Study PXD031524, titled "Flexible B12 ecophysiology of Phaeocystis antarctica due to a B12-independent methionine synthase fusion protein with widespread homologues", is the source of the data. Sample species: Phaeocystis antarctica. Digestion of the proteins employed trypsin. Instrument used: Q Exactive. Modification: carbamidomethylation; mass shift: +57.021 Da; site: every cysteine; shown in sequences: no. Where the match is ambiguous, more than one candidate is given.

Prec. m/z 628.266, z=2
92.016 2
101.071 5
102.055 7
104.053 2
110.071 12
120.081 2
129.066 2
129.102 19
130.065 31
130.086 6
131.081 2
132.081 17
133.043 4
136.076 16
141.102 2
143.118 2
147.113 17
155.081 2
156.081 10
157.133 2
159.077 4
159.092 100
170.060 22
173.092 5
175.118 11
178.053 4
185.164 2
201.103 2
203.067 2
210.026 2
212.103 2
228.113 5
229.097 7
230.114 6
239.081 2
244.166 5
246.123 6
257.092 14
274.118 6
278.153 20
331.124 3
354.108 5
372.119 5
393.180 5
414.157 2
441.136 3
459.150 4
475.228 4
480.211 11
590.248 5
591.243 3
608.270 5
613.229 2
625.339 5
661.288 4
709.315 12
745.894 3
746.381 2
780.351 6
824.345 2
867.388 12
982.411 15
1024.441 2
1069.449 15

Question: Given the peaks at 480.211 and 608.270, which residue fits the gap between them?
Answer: Observed difference: 128.059. Matching residue: glutamine (Q). Residue mass: 128.059.

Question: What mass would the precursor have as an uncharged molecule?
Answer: Computed: 1254.517 Da. Method: (m/z − 1.00728) × 2.

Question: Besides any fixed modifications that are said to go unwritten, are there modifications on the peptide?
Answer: Nope.

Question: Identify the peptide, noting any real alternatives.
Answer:
1) WSDSATQSDMK (confidence 99%)

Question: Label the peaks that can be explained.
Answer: {"101.071": "Imm-Q", "104.053": "Imm-M", "129.102": "y1-H2O", "130.086": "y1-NH3", "131.081": "int SA-CO", "147.113": "y1", "155.081": "int AT-H2O", "159.077": "int SA", "159.092": "Imm-W", "173.092": "int AT", "203.067": "int SD", "212.103": "int TQ-H2O", "230.114": "int TQ", "246.123": "a2", "274.118": "b2", "278.153": "y2", "331.124": "int QSD", "393.180": "y3", "480.211": "y4", "591.243": "y5-NH3", "608.270": "y5", "709.315": "y6", "780.351": "y7", "867.388": "y8", "982.411": "y9", "1069.449": "y10"}

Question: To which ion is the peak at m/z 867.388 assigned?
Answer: The ion y8 gives the peak at m/z 867.388; it corresponds to the last 8 residues (SATQSDMK), charge 1+.